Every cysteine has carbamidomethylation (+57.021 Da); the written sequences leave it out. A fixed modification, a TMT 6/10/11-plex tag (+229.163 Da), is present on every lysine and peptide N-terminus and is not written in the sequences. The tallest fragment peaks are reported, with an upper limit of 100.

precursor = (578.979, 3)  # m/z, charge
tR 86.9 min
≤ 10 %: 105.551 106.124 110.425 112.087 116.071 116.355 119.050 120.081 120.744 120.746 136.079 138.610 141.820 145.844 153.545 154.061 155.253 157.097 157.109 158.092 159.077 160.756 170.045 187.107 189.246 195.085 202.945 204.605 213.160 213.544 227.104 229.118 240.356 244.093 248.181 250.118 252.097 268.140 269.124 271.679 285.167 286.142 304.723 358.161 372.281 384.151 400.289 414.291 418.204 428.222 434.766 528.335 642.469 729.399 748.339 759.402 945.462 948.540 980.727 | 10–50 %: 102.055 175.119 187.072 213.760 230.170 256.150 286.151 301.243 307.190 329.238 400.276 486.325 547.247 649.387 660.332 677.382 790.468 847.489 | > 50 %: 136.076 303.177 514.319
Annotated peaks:
175.119,y1
303.177,y2
418.204,y3
547.247,y4
660.332,y5
759.402,y6
945.462,y8
329.238,b1
400.276,b2
514.319,b3
677.382,b4
790.468,b5
847.489,b6
157.109,y1-18
158.092,y1-17
285.167,y2-18
286.151,y2-17
301.243,a1
372.281,a2
486.325,a3
649.387,a4
159.077,int(GE-28)
187.072,int(GE)
213.160,int(VL)
229.118,int(EV)
244.093,int(DQ)
286.142,int(GEV)
358.161,int(LED)
102.055,imm(E)
112.087,imm(R-17)
136.076,imm(Y)
230.170,whole tag
Potential peptides:
1. VANYLGEVLEDQR	99%
PTMs: only the fixed ones; Elemental formula: C73[13C]4H124N19[15N]O25; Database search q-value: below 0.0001; Source protein: V-type proton ATPase subunit C (Vha44, Q9V7N5); Residues: 73-85; Protein's organism: Drosophila melanogaster; Stretches of unproven order: none

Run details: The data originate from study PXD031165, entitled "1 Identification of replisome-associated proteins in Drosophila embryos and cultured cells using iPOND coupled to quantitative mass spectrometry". Source organism: Drosophila melanogaster. Cleaved with trypsin. Fragmentation by HCD.